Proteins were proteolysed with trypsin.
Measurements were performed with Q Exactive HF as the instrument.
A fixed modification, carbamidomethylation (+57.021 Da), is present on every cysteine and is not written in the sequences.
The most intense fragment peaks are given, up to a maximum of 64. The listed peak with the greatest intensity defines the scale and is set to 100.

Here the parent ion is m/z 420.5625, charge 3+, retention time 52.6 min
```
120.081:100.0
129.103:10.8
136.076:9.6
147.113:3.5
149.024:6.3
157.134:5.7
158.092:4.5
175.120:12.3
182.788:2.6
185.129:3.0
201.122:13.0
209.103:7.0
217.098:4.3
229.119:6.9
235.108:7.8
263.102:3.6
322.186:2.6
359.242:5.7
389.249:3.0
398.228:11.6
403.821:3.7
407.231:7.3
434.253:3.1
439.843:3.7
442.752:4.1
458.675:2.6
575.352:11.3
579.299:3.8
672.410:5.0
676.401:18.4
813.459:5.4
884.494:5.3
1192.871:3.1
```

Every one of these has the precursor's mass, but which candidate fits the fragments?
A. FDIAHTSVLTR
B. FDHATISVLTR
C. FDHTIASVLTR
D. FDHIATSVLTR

Result: A, FDIAHTSVLTR. The number of matched b and y ions is 9 for A, 4 for B, 4 for C and 5 for D.

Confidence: 0.99
Assignments: immonium F at 120.08 | y6 at 676.40 | DI-CO internal at 201.12 | y1 at 175.12 | y7-H2O^2 at 398.23 | y5 at 575.35 | a2 at 235.11 | y7^2 at 407.23 | AH internal at 209.10 | DI internal at 229.12 | IA-CO internal at 157.13 | y7 at 813.46 | y8 at 884.49 | y1-NH3 at 158.09 | y8^2 at 442.75 | b2 at 263.10 | y3 at 389.25 | IA internal at 185.13 | IAH internal at 322.19